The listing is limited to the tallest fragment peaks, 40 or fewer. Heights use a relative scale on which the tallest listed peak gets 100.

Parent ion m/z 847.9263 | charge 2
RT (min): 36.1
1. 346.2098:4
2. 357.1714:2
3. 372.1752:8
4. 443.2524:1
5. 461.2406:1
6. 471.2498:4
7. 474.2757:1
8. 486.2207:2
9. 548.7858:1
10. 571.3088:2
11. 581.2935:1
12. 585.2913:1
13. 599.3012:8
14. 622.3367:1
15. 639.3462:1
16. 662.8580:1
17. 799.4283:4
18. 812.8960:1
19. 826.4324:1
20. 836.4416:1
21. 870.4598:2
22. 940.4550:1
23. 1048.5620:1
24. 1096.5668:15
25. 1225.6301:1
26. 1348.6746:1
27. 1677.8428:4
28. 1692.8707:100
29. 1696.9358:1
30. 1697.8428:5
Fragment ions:
474.2757 y(4)
799.4283 y(7) +PLD
870.4598 y(8) +A
1096.5668 y(10) +PE
548.7858 y(10)²⁺
372.1752 b(3) +IEE
471.2498 b(4) +V
599.3012 b(5) +Q
581.2935 b(5)-H2O
443.2524 a(4)
571.3088 a(5)
486.2207 EEVQ internal
Best candidate: IEEVQPEAPLDGLER, 0.90
Mods: none; Theoretical neutral mass: 1693.8523 Da; Mass error: -8.4 ppm; Bonds covered: 6 of 14; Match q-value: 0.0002; Taxon: Caulobacter vibrioides; Precursor neutral mass: 1693.838 Da

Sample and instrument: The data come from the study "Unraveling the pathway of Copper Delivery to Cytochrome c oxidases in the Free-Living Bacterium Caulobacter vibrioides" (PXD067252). The sample is from Caulobacter vibrioides NA1000. Conditions of this sample: strain: NA1000; material: whole cells. Proteolytic enzyme: trypsin. These spectra were measured on timsTOF Pro.